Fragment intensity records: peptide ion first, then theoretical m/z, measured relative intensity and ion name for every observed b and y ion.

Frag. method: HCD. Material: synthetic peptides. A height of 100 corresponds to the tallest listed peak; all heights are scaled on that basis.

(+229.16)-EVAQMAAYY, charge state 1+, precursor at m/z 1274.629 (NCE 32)
    345.145|1% [y2]
    359.213|35% [b1]
    458.281|37% [b2]
    529.318|48% [b3]
    657.377|100% [b4]
    788.417|79% [b5]
    859.455|95% [b6]
    930.492|70% [b7]
    1093.555|19% [b8]

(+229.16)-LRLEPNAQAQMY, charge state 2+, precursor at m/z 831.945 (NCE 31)
    182.081|11% [y1]
    313.122|11% [y2]
    343.254|1% [b1]
    441.180|2% [y3]
    476.793|5% [b6 2+]
    499.355|3% [b2]
    512.311|7% [b7 2+]
    576.340|51% [b8 2+]
    611.859|47% [b9 2+]
    675.888|100% [b10 2+]
    741.408|10% [b11 2+]
    741.482|15% [b4]
    922.409|4% [y8]
    952.578|7% [b6]
    1023.615|13% [b7]
    1151.673|19% [b8]
    1222.711|23% [b9]
    1320.636|3% [y11]
    1350.769|13% [b10]

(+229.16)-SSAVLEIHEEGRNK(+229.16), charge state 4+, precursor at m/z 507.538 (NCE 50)
    216.145|1% [y3 3+]
    317.202|19% [b1]
    323.714|1% [y3 2+]
    352.224|7% [y4 2+]
    366.867|2% [y7 3+]
    376.276|10% [y1]
    404.234|57% [b2]
    416.746|5% [y5 2+]
    475.271|100% [b3]
    481.267|6% [y6 2+]
    490.319|9% [y2]
    549.796|6% [y7 2+]
    574.340|60% [b4]
    606.338|2% [y8 2+]
    687.424|15% [b5]
    816.466|9% [b6]
    832.484|1% [y5]
    961.526|2% [y6]

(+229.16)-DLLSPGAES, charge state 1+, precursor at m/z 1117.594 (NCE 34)
    235.092|1% [y2]
    345.197|86% [b1]
    458.281|100% [b2]
    460.204|21% [y5]
    547.236|5% [y6]
    571.365|96% [b3]
    658.397|75% [b4]
    755.450|2% [b5]
    812.472|8% [b6]
    883.509|7% [b7]
    1012.551|5% [b8]

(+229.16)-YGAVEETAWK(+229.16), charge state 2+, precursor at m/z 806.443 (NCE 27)
    376.276|100% [y1]
    393.234|68% [b1]
    450.255|23% [b2]
    521.292|62% [b3]
    562.355|73% [y2]
    620.361|59% [b4]
    633.392|33% [y3]
    734.440|60% [y4]
    749.403|42% [b5]
    863.482|36% [y5]
    878.446|43% [b6]
    979.493|26% [b7]
    992.525|40% [y6]
    1050.531|35% [b8]
    1091.593|21% [y7]
    1162.631|10% [y8]
    1219.652|40% [y9]
    1236.610|19% [b9]

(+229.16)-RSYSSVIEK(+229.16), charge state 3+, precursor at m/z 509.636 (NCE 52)
    193.639|31% [b1 2+]
    237.155|18% [b2 2+]
    318.687|5% [b3 2+]
    362.203|13% [b4 2+]
    376.276|100% [y1]
    386.271|28% [b1]
    405.719|28% [b5 2+]
    473.303|9% [b2]
    505.318|95% [y2]
    618.402|33% [y3]
    636.367|8% [b3]
    723.399|13% [b4]
    810.431|24% [b5]
    909.499|6% [b6]